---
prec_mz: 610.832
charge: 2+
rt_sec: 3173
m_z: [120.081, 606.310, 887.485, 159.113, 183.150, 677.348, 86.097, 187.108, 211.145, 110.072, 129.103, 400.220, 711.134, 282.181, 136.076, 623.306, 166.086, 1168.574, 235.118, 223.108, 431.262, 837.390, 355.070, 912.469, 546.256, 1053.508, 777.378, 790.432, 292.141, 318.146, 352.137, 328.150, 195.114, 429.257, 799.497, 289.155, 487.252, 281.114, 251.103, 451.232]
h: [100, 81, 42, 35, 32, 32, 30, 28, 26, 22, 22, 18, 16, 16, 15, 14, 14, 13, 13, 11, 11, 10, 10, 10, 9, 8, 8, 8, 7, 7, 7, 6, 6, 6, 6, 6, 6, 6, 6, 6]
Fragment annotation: y6+ 606.310, y7+ 677.348, y8+ 790.432, y9+ 887.485, b2+ 187.108, a2+ 159.113, internal-PL-CO 183.150, internal-PL 211.145, internal-PLA 282.181, internal-PSSK 400.220, internal-PSSKS 487.252, imm(L/I) 86.097, imm(F) 120.081
Best candidate: SVFPLAPSSKST 0.90
Mods: none
Chemical formula: C55H89N13O18
Calculated mass: 1219.6449 Da
Cleavages seen: 5 of 11
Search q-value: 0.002

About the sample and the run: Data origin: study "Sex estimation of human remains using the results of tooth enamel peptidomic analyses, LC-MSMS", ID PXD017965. The sample analysed here came from Homo sapiens. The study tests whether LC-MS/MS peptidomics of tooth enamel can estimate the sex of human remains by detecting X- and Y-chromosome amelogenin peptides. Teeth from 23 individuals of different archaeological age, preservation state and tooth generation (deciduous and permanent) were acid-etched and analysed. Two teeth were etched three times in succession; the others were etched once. Recorded for this sample: material: tooth enamel (archaeological remains). The experiment did not involve protease digestion of the sample. MS instrument: Q Exactive.